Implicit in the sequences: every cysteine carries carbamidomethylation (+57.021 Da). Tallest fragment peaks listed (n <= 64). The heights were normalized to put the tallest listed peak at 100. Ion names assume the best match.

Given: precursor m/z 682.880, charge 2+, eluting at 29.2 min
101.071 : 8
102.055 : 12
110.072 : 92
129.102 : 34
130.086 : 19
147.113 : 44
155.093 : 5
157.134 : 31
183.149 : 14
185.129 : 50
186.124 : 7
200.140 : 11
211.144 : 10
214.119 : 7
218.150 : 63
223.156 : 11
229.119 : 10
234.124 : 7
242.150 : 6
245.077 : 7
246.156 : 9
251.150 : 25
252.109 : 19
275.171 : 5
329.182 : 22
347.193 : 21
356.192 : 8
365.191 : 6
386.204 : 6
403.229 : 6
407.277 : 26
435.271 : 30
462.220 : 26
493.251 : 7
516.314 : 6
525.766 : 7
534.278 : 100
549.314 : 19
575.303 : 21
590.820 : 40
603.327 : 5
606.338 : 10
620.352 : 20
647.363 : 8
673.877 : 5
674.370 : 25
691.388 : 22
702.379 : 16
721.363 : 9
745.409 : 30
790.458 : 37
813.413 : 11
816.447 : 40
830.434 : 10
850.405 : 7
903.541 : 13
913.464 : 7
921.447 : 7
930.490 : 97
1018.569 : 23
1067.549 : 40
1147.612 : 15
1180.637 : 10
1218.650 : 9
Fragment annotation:
102.055 → E immonium
110.072 → H immonium
129.102 → y1-18
130.086 → y1-17
147.113 → y1
157.134 → a2
185.129 → b2
200.140 → y2-18
218.150 → y2
223.156 → internal LH-28
229.119 → internal ID
242.150 → internal AAV
245.077 → internal DE
251.150 → internal LH
252.109 → internal HN
329.182 → y3-18
347.193 → y3
356.192 → internal NAAV
365.191 → internal LHN
407.277 → a4
435.271 → b4
462.220 → y4
525.766 → y10-17(2+)
534.278 → y10(2+)
549.314 → b5
575.303 → y5
590.820 → y11(2+)
603.327 → b6-17
620.352 → b6
647.363 → y12(2+)
673.877 → parent-18(2+)
674.370 → y6
691.388 → b7
745.409 → y7
790.458 → b8
816.447 → y8
903.541 → b9
913.464 → y9-17
930.490 → y9
1018.569 → b10
1067.549 → y10
1147.612 → b11
1180.637 → y11
1218.650 → b12
Candidate: ALLHNAAVIDEAK
Confidence: very high
Modifications: none
Backbone bonds with an ion: 12 of 12
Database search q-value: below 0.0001
Protein's organism: Cupriavidus necator
Measured neutral mass: 1363.745 Da
Order not fixed by the main ion series: none
Probably co-isolated: ASTQAGEEGAVNVQGEIQQK (3+), giving y2 275.171, y3 403.229, y4 516.314, y6 702.379, y7 830.434

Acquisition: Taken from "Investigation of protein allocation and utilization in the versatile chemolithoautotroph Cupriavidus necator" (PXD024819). Sampled organism(s): Cupriavidus necator H16. The study asks how the chemolithoautotroph Cupriavidus necator H16 allocates its proteome across growth conditions. Cells were grown in chemostats limited by fructose, formate, succinate or ammonium, with the dilution (growth) rate raised stepwise from 0.05 to 0.25 per hour. Steady-state proteomes were quantified label-free and used to constrain a resource balance analysis model. The sample: strain: H16 (DSM 428); genome: GCA_000009285.2; material: whole cells; setting: chemostat steady state; medium: minimal medium, ammonium limitation (fructose carbon source); dilution rate: 0.25 per hour. Proteins were subjected to digestion with trypsin. Which instrument and fragmentation? Q Exactive HF and HCD.